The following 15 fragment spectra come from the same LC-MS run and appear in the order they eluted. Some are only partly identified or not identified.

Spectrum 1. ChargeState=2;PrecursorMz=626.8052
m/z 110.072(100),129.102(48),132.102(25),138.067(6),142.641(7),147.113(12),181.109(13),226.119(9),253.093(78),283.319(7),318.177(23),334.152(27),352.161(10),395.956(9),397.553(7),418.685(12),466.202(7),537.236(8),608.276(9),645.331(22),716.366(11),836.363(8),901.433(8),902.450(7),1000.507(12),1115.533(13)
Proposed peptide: HDVNAAGNGVGNK (prob. 99%)
Modifications: none | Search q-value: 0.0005
Peaks accounted for:
m/z 147.113: y1
m/z 318.177: y3
m/z 645.331: y7
m/z 716.366: y8
m/z 1000.507: y11
m/z 1115.533: y12
m/z 253.093: b2
m/z 352.161: b3
m/z 466.202: b4
m/z 537.236: b5
m/z 608.276: b6
m/z 836.363: b9
m/z 418.685: b9^2
m/z 129.102: y1-18
m/z 334.152: b3-18
m/z 110.072: immonium H

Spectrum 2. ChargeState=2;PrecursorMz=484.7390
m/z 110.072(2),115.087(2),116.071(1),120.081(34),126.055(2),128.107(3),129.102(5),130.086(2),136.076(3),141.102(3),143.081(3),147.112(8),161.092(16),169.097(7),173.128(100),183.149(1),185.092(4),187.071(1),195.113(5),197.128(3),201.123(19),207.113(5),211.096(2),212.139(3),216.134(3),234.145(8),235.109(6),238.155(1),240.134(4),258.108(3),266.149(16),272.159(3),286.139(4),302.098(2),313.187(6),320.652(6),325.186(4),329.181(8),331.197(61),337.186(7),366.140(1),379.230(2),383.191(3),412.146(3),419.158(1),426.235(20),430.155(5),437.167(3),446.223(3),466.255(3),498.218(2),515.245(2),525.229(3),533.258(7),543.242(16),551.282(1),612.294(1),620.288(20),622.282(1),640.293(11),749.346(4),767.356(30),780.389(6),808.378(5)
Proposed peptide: SLFSSDPSK picked at isotope +1 (prob. 85%)
Modifications: none
Peaks accounted for:
m/z 147.112: y1
m/z 234.145: y2
m/z 331.197: y3
m/z 446.223: y4
m/z 533.258: y5
m/z 620.288: y6
m/z 767.356: y7
m/z 201.123: b2
m/z 129.102: y1-18
m/z 130.086: y1-17
m/z 216.134: y2-18
m/z 313.187: y3-18
m/z 515.245: y5-18
m/z 749.346: y7-18
m/z 173.128: a2
m/z 185.092: PS internal
m/z 207.113: FS-28 internal
m/z 235.109: FS internal
m/z 437.167: FSSD internal
m/z 120.081: immonium F

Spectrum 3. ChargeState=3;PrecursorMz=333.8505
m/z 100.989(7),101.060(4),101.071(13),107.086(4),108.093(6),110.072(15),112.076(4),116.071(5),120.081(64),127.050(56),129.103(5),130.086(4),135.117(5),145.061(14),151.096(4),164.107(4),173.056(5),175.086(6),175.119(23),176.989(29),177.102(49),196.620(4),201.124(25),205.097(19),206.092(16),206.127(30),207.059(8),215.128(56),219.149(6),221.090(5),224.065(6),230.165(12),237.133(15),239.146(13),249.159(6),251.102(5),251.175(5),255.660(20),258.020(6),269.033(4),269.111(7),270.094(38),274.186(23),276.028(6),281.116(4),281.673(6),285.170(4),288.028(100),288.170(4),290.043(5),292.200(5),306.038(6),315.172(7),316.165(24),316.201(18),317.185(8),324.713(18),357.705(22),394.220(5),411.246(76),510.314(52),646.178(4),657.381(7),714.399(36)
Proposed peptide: GDIGFVHVR (prob. 99%)
Modifications: none | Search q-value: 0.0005
Peaks accounted for:
m/z 175.119: y1
m/z 274.186: y2
m/z 411.246: y3
m/z 206.127: y3^2
m/z 510.314: y4
m/z 255.660: y4^2
m/z 657.381: y5
m/z 714.399: y6
m/z 357.705: y6^2
m/z 173.056: b2
m/z 394.220: y3-17
m/z 145.061: a2
m/z 110.072: immonium H
m/z 120.081: immonium F

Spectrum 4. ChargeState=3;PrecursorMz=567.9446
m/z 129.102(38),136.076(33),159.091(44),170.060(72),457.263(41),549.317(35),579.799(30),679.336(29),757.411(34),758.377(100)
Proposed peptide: WGTAEEDRPPSLSTR (prob. 90%)
Modifications: none | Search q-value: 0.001
Peaks accounted for:
m/z 757.411: y7
m/z 457.263: y8^2
m/z 679.336: y12^2
m/z 758.377: y14^2
m/z 159.091: immonium W

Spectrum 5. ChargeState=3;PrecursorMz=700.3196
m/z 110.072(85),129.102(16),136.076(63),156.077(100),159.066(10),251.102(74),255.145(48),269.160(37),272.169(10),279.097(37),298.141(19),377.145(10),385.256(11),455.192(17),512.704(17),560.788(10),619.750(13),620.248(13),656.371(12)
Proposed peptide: DYYKDDHSVDIENHVIH (prob. 90%)
Modifications: none | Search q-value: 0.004
Peaks accounted for:
m/z 156.077: y1
m/z 269.160: y2
m/z 279.097: b2
m/z 512.704: b8^2
m/z 619.750: b10^2
m/z 251.102: a2
m/z 110.072: immonium H
m/z 136.076: immonium Y
m/z 620.248: b10^2 isotope

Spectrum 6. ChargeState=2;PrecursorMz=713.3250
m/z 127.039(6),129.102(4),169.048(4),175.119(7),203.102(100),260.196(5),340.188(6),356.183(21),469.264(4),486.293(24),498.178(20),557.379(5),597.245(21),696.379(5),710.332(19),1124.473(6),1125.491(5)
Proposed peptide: NMHDVIGNDGAVPS (prob. 90%)
Modifications: none | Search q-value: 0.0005
Peaks accounted for:
m/z 203.102: y2
m/z 498.178: b4
m/z 597.245: b5
m/z 710.332: b6
m/z 1124.473: b11

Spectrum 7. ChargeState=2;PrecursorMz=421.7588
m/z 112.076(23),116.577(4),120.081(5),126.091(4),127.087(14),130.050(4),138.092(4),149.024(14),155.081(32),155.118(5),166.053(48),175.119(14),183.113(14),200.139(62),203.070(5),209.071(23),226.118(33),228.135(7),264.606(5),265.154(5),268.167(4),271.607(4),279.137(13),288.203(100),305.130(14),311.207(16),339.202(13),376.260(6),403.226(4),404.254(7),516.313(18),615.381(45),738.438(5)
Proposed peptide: NLVIDLR (prob. 99%)
Modifications: none | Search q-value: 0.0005
Peaks accounted for:
m/z 175.119: y1
m/z 288.203: y2
m/z 403.226: y3
m/z 516.313: y4
m/z 615.381: y5
m/z 228.135: b2
m/z 200.139: a2

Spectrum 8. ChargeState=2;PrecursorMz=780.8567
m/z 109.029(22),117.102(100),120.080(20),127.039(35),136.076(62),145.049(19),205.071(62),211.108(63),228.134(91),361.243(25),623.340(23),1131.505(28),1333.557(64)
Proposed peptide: VQSDYETDFDTLK (prob. 90%)
Modifications: none | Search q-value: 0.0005
Peaks accounted for:
m/z 361.243: y3
m/z 623.340: y5
m/z 1131.505: y9
m/z 1333.557: y11
m/z 228.134: b2
m/z 211.108: b2-17
m/z 120.080: immonium F
m/z 136.076: immonium Y

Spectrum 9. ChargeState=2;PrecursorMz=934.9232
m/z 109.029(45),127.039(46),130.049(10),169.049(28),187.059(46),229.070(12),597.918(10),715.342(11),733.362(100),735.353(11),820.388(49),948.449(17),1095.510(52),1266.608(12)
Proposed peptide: DSGGEGTGLFQSPPYNSR (prob. 60%)
Peaks accounted for:
m/z 733.362: y6
m/z 820.388: y7
m/z 948.449: y8
m/z 1095.510: y9
m/z 715.342: y6-18

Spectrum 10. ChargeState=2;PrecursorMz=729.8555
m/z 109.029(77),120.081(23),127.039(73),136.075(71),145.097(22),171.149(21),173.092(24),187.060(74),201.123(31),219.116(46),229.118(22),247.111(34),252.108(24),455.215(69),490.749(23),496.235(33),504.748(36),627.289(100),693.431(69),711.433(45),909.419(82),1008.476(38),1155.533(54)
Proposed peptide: DIFHNPQGVM[Oxidation]VVS (prob. 80%)
Peaks accounted for:
m/z 229.118: b2
m/z 627.289: b5
m/z 909.419: b8
m/z 455.215: b8^2
m/z 504.748: b9^2
m/z 1155.533: b10
m/z 496.235: b9-17^2
m/z 201.123: a2
m/z 219.116: VM[Oxidation]-28 internal
m/z 247.111: VM[Oxidation] internal
m/z 252.108: HN internal
m/z 120.081: immonium F

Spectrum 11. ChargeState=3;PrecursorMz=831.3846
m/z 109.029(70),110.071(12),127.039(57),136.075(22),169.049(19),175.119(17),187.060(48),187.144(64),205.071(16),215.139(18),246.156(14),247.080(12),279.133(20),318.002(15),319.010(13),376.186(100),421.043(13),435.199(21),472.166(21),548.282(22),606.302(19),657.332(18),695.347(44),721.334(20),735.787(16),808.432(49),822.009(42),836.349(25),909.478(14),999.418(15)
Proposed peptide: LTPEAHIFLPSDGDYDDNVM[Oxidation]AR (prob. 90%)
Modifications: oxidation on M20 | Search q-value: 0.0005
Peaks accounted for:
m/z 175.119: y1
m/z 246.156: y2
m/z 606.302: y5
m/z 721.334: y6
m/z 836.349: y7
m/z 999.418: y8
m/z 735.787: y13^2
m/z 215.139: b2
m/z 909.478: b8
m/z 657.332: y6-64
m/z 187.144: a2
m/z 435.199: PEAH internal
m/z 472.166: PSDGD internal
m/z 548.282: PEAHI internal
m/z 695.347: PEAHIF internal
m/z 110.071: immonium H
m/z 136.075: immonium Y

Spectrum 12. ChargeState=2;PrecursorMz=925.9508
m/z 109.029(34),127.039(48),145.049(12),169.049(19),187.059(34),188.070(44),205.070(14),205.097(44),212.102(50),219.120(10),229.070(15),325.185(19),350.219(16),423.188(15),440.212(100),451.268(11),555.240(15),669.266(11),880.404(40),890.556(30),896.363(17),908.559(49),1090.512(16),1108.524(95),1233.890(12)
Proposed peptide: LVHTGQEDIDPNLDVW (prob. 90%)
Modifications: none | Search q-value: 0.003
Peaks accounted for:
m/z 205.097: y1
m/z 350.219: b3
m/z 451.268: b4
m/z 880.404: b8
m/z 1108.524: b10
m/z 1090.512: b10-18
m/z 325.185: PNL internal
m/z 440.212: IDPN internal

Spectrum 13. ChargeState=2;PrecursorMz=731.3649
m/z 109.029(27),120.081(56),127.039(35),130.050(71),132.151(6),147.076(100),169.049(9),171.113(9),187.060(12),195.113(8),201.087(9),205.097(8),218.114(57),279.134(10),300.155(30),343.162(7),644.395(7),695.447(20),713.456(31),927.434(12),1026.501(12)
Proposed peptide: LGELEAADQVFAAQ (prob. 90%)
Modifications: none | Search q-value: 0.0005
Peaks accounted for:
m/z 147.076: y1
m/z 218.114: y2
m/z 171.113: b2
m/z 300.155: b3
m/z 927.434: b9
m/z 1026.501: b10
m/z 130.050: y1-17
m/z 201.087: y2-17
m/z 343.162: DQV internal
m/z 120.081: immonium F

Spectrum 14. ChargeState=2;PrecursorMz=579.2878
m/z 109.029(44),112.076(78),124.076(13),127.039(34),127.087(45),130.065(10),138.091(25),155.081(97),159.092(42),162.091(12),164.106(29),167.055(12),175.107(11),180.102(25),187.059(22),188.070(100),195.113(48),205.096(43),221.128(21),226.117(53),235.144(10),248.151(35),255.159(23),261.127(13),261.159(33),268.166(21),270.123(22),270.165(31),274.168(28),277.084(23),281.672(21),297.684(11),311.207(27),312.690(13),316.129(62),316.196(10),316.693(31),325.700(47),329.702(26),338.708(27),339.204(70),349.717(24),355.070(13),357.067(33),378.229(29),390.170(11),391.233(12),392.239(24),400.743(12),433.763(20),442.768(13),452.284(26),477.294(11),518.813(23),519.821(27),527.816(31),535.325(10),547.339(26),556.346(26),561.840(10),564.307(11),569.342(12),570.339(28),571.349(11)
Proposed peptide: GPAPGAILM[Oxidation]EW (prob. 40%)
Peaks accounted for:
m/z 205.096: y1
m/z 155.081: b2
m/z 226.117: b3
m/z 564.307: b7
m/z 316.129: y2-18
m/z 127.087: a2
m/z 159.092: immonium W

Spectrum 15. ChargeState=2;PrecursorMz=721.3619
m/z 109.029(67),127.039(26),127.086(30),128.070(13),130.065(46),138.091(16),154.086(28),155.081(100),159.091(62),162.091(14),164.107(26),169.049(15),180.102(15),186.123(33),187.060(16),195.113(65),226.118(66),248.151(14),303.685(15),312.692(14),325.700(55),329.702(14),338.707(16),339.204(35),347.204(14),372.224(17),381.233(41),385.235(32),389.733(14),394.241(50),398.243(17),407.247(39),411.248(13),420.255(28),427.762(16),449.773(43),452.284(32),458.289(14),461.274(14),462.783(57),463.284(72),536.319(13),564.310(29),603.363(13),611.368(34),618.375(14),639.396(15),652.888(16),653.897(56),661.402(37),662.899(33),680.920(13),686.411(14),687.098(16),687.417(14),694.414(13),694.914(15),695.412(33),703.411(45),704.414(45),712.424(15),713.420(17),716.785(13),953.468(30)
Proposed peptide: unknown

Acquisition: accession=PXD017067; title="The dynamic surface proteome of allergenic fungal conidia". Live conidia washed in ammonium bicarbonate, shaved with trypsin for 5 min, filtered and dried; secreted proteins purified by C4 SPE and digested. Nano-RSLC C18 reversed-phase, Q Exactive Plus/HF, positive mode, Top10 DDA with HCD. Digestion: trypsin.